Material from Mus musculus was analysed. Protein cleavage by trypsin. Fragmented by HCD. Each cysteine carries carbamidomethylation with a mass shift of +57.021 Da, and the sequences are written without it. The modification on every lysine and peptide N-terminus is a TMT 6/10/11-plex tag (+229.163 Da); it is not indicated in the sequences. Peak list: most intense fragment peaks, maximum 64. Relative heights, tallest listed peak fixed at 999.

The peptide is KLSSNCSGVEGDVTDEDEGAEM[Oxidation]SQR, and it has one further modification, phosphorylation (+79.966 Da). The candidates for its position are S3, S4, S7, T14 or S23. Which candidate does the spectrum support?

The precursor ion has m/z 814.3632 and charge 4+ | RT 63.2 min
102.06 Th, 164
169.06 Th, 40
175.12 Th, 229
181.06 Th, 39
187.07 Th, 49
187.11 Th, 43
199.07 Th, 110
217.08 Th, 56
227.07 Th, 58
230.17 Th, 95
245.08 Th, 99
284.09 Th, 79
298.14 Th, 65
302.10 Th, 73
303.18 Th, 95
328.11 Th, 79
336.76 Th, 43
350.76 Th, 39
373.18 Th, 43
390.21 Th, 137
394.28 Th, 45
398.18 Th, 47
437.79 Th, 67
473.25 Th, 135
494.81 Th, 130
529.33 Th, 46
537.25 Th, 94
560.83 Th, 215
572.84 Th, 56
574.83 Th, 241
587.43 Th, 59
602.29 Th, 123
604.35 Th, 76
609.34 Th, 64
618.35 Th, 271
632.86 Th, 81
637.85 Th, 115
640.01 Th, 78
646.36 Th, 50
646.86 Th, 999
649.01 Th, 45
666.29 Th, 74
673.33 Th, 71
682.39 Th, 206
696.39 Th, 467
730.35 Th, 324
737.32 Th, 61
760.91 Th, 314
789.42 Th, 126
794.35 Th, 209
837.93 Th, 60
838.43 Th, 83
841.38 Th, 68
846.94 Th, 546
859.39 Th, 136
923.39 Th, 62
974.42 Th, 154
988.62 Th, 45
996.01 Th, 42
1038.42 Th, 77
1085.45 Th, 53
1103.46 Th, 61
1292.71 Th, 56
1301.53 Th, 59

T14 carries the modification: KLSSNCSGVEGDVT[Phospho]DEDEGAEM[Oxidation]SQR. Placement on T14 fits b8^2 at 646.86, b9^2 at 696.39 and b12^2 at 846.94; placement on S7 does not. On the basis of y3 at 390.21, y4 at 537.25 and y7 at 794.35, the site that fits is T14, not S23. Fits T14, not S4: b8^2 at 646.86, b9^2 at 696.39 and b12^2 at 846.94.

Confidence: 0.99
Annotation: 102.06 -> immonium E; 169.06 -> int(EG-18); 175.12 -> y1; 187.07 -> int(EG); 217.08 -> int(DE-28); 227.07 -> int(DE-18); 230.17 -> cleaved tag; 245.08 -> int(DE); 284.09 -> int(EGD-18); 302.10 -> int(EGD); 303.18 -> y2; 350.76 -> b2^2; 373.18 -> y3-17; 390.21 -> y3; 394.28 -> b3^2; 437.79 -> b4^2; 473.25 -> y4-64; 494.81 -> b5^2; 537.25 -> y4; 574.83 -> b6^2; 587.43 -> b1; 602.29 -> y5-64; 609.34 -> b7-18^2; 618.35 -> b7^2; 637.85 -> b8-18^2; 646.86 -> b8^2; 666.29 -> y5; 673.33 -> y6-64; 696.39 -> b9^2; 730.35 -> y7-64; 737.32 -> y6; 760.91 -> b10^2; 789.42 -> b11^2; 794.35 -> y7; 837.93 -> b12-18^2; 838.43 -> b12-17^2; 846.94 -> b12^2; 859.39 -> y8-64; 923.39 -> y8; 974.42 -> y9-64; 988.62 -> b5; 1038.42 -> y9; 1103.46 -> y10-64; 1292.71 -> b8